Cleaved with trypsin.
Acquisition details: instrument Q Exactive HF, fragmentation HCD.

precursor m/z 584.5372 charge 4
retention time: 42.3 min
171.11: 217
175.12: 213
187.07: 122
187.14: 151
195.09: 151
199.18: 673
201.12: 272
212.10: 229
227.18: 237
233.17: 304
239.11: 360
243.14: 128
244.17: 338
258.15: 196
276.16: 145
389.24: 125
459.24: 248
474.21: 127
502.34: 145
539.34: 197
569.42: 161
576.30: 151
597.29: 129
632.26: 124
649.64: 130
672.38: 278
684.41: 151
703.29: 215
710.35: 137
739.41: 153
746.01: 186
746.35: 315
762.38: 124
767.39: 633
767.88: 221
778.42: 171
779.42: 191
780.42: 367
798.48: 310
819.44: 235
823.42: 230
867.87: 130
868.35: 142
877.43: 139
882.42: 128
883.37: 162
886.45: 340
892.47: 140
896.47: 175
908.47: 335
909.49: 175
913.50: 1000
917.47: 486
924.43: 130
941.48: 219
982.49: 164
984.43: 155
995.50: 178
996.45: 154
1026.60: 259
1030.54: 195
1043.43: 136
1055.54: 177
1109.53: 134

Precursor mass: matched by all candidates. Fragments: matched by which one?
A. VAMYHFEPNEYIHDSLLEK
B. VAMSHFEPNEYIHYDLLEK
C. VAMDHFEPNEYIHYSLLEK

Answer B: VAMSHFEPNEYIHYDLLEK. Ion types: b and y; matched: 4 for A, 10 for B and 4 for C.

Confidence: firm
Annotation:
276.16	y2
389.24	y3
780.42	y6
917.47	y7
459.24	y7^2
1030.54	y8
767.39	y12^2
649.64	y15^3
746.01	y18^3
171.11	b2
258.15	y2-H2O
710.35	y11-NH3^2
1109.53	y18-H2O^2
746.35	y18^3 iso1